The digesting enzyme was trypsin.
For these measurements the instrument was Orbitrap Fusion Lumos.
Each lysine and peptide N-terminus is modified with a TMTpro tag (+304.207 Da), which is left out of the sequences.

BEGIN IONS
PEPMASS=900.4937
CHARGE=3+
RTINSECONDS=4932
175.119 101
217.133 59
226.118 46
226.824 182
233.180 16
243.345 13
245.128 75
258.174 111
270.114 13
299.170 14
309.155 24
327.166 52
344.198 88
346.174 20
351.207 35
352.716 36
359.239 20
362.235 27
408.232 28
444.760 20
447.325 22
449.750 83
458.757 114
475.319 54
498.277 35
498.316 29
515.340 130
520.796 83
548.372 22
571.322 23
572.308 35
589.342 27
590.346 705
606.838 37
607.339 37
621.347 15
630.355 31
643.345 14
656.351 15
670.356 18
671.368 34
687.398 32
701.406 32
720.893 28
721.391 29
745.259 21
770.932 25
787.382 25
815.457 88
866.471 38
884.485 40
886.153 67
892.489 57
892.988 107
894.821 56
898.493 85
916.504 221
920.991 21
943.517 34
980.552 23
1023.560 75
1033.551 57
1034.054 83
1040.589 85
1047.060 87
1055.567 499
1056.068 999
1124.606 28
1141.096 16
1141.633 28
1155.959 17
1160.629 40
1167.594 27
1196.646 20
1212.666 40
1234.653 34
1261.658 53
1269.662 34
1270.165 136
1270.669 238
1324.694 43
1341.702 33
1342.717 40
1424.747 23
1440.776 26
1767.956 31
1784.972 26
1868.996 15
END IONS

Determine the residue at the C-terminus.
R (arginine).

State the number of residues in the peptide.
Number of residues: 22.

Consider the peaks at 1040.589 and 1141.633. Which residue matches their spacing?
Spacing 101.044 -> threonine (T), residue mass 101.048.

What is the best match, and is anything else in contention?
GLDPQTPFVVEATPLEADALRR (99%)

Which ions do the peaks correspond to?
175.12 (y1); 515.34 (y4); 258.17 (y4^2+); 701.41 (y6); 351.21 (y6^2+); 1040.59 (y9); 520.80 (y9^2+); 1141.63 (y10); 571.32 (y10^2+); 1212.67 (y11); 606.84 (y11^2+); 1341.70 (y12); 1440.78 (y13); 720.89 (y13^2+); 892.49 (y16^2+); 1055.57 (y19^2+); 362.24 (b1); 475.32 (b2); 590.35 (b3); 687.40 (b4); 815.46 (b5); 916.50 (b6); 1160.63 (b8); 498.32 (y4-17); 1023.56 (y9-17); 1124.61 (y10-17); 1324.69 (y12-17); 1047.06 (y19-17^2+); 898.49 (b6-18); 447.33 (a2); 894.82 (prec-17^3+); 217.13 (internal PF-28); 226.12 (internal PQ); 245.13 (internal PF); 309.16 (internal PQT-18); 327.17 (internal PQT); 344.20 (internal PFV); 346.17 (internal TPF); 572.31 (internal PFVVE); 643.35 (internal PFVVEA); 670.36 (internal PQTPFV); 607.34 (y11^2+ 13C); 721.39 (y13^2+ 13C); 892.99 (y16^2+ 13C); 1056.07 (y19^2+ 13C)